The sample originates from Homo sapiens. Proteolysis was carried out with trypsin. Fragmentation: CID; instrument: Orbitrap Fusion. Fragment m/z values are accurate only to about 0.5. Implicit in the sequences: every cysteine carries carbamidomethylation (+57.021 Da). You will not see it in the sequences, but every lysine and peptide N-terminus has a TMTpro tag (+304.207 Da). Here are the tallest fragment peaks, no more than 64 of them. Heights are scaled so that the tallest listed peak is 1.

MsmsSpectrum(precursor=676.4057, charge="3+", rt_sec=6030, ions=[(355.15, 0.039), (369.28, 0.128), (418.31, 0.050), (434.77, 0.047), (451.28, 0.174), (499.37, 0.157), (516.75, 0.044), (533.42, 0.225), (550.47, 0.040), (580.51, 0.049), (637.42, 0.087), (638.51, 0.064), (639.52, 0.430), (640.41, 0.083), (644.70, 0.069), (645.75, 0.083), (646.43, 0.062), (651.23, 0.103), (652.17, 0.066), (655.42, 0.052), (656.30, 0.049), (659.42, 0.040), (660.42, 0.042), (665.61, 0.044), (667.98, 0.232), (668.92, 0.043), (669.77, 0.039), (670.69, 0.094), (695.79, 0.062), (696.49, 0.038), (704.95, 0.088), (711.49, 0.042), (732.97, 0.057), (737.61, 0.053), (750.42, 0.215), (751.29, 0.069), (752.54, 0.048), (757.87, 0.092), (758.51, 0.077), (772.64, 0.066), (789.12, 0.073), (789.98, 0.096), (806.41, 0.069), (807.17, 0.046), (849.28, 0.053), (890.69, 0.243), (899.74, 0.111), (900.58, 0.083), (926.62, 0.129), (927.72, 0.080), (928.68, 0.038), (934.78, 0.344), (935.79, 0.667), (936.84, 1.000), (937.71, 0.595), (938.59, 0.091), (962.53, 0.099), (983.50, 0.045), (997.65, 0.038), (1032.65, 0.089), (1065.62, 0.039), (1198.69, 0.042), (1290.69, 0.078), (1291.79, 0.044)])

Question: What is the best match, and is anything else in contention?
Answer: {"KPSGSPDLWK": 0.98}

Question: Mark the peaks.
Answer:
- b1++, 369.28
- y1, 451.28
- b5++, 533.42
- y2, 637.42
- b7++, 639.52
- y9++, 645.75
- precursor-H2O+++, 670.69
- b8++, 695.79
- b1, 737.61
- y3, 750.42
- y3 isotope, 751.29
- b9++, 789.12
- y5, 962.53
- b5, 1065.62
- y9, 1290.69
- y9 isotope, 1291.79

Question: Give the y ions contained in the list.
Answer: y1, y2, y3, y5 and y9.

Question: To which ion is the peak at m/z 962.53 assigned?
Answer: At m/z 962.53 the ion is y5, which denotes the last 5 residues (PDLWK), charge 1+.

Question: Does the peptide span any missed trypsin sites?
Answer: Missed sites: 0.

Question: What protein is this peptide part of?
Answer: Chromosome alignment-maintaining phosphoprotein 1 (CHAMP1, Q96JM3), residues 441 to 450.